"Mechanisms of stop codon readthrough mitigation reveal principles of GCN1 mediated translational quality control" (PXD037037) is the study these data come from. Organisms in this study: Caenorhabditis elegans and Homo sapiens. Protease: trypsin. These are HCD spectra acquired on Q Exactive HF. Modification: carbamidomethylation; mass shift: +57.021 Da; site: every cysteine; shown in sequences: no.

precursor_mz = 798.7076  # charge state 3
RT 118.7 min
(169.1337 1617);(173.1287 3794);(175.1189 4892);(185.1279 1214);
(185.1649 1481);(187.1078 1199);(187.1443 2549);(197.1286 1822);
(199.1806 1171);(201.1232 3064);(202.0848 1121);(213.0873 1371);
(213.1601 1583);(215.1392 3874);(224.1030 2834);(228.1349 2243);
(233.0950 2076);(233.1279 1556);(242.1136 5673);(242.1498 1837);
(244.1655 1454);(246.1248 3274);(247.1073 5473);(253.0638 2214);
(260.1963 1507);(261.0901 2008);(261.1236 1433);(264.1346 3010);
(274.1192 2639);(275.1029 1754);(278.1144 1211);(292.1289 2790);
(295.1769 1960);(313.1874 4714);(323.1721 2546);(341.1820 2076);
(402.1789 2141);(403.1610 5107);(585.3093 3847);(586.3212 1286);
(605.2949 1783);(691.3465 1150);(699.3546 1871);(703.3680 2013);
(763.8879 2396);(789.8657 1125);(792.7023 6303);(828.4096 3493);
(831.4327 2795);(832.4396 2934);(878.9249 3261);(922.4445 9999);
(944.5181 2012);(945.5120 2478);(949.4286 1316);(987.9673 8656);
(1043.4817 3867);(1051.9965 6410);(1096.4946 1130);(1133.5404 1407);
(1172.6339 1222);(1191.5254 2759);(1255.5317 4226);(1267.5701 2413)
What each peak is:
  175.12 y1 +R
  585.31 y9 2+
  699.35 y11 2+ +ID
  763.89 y12 2+ +E
  828.41 y13 2+ +E
  878.92 y14 2+ +T
  922.44 y15 2+ +S
  987.97 y16 2+ +M
  1052.00 y17 2+ +Q
  1133.54 y18 2+ +Y
  292.13 b2 +QY
  1043.48 y17-NH3 2+
  274.12 b2-H2O
  275.10 b2-NH3
  402.18 b3-H2O
  403.16 b3-NH3
  264.13 a2
  792.70 prec-H2O 3+
Plausible peptides:
- QYQMSTEEIDRQYETFGLR 99%
Modified residues: none
Molecular formula: C103H156N28O36S
Calculated monoisotopic mass: 2393.0958 Da
Precursor mass error: +2.2 ppm
Precursor neutral mass: 2393.101 Da